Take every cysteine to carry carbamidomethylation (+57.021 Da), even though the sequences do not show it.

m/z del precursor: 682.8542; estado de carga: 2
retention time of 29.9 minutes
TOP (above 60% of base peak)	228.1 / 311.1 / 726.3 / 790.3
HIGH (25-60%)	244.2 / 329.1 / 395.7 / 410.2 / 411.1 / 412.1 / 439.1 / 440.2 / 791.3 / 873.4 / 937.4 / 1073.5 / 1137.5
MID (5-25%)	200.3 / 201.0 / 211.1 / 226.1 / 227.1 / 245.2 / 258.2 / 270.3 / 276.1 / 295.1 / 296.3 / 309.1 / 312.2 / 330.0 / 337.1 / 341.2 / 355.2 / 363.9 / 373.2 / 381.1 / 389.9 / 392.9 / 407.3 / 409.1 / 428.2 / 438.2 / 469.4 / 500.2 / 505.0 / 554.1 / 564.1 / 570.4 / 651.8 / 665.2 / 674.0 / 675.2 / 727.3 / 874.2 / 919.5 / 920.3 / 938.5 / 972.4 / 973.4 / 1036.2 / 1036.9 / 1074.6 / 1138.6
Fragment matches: {"564.1": "y4", "790.3": "y6 +PE", "395.7": "y6²⁺", "937.4": "y7 +F", "469.4": "y7²⁺", "1137.5": "y9 +TV", "228.1": "b2 +NL", "329.1": "b3 +T", "428.2": "b4 +V", "919.5": "y7-H2O", "211.1": "b2-NH3", "311.1": "b3-H2O", "410.2": "b4-H2O", "411.1": "b4-NH3", "674.0": "precursor-H2O²⁺", "791.3": "y6 13C", "938.5": "y7 13C", "1138.6": "y9 13C"}
Candidate peptides: {"NLTVFPENM[+15.9949]KR": 0.99}
Modified residues: oxidation on M9
Formula: C59H97N17O18S
Explained intensity: 45%
Bond coverage: 5 of 10
Protein's organism: Bacillus subtilis
Neutral mass: 1363.694 Da
Order not shown by the fragments: N1-L2, P6-E7, N8-R11

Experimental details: The sample originates from Bacillus subtilis subsp. subtilis NCIB 3610 = ATCC 6051 = DSM 10. The sample: strain: NCIB 3610; material: pellicle biofilm cells; time: 28 h. Digested with trypsin. Peptides were fragmented with HCD. Fragments were measured at unit resolution, so match them within 0.5 m/z.